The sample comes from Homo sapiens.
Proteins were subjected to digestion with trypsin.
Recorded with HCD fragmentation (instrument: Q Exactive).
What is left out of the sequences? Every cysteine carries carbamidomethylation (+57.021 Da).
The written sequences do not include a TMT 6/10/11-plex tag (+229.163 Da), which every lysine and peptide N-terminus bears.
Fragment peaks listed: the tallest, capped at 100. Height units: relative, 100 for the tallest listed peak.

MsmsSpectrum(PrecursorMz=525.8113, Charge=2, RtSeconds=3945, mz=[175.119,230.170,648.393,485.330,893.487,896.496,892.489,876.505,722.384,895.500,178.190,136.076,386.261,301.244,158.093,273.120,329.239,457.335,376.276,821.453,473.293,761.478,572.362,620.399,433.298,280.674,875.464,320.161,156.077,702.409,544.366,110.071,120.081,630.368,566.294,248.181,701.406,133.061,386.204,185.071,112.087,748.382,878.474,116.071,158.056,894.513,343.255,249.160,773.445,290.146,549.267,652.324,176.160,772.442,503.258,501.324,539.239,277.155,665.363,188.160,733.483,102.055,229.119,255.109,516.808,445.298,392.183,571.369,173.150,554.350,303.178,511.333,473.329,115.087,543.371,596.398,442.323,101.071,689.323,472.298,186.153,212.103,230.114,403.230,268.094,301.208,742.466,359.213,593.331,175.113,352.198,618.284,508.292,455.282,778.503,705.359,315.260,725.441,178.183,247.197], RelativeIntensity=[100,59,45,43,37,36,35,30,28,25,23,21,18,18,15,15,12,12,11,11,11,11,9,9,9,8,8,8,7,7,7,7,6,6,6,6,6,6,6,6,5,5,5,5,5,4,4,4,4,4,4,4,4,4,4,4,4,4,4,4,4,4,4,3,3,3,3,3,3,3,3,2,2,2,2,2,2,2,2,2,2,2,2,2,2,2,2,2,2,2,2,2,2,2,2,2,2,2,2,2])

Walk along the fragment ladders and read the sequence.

At charge 2+, a precursor m/z of 525.8113 gives a neutral mass of 1049.608 Da.

y ladder from the C-terminus, baseline water + proton = 19.018:
y1 175.119: +156.101 = R
y2 290.146: +115.027 = D
y3 403.230: +113.084 = L/I
y4 566.294: +163.064 = Y
y5 665.363: +99.069 = V
y6 722.384: +57.021 = G
Difference between MH+ and the last y ion: 328.23 = V with the terminal +229.16

b ions read from the N-terminal end; the starting point is a proton (1.007):
b1 329.239: +328.232 = V with the terminal +229.16
b2 386.261: +57.022 = G
b3 485.330: +99.069 = V
b4 648.393: +163.063 = Y
b5 761.478: +113.085 = L/I
b6 876.505: +115.027 = D
Delta (MH+ - H2O - last b): 156.10 = R

VGVYLDR is the matched peptide, and its calculated mass is 1049.607 Da. Caveat: nothing in these steps tells L from I.

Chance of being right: 99%
Identified fragments: 112.087 [immonium R-NH3], 136.076 [immonium Y], 158.093 [y1-NH3], 175.119 [y1], 229.119 [LD internal], 230.170 [intact tag], 249.160 [YL-CO internal], 273.120 [y2-NH3], 277.155 [YL internal], 290.146 [y2], 301.244 [a1], 320.161 [GVY internal], 329.239 [b1], 386.204 [y3-NH3], 386.261 [b2], 392.183 [YLD internal], 403.230 [y3], 457.335 [a3], 485.330 [b3], 516.808 [precursor-H2O++], 549.267 [y4-NH3], 566.294 [y4], 620.399 [a4], 648.393 [b4], 665.363 [y5], 705.359 [y6-NH3], 722.384 [y6], 733.483 [a5], 761.478 [b5], 876.505 [b6]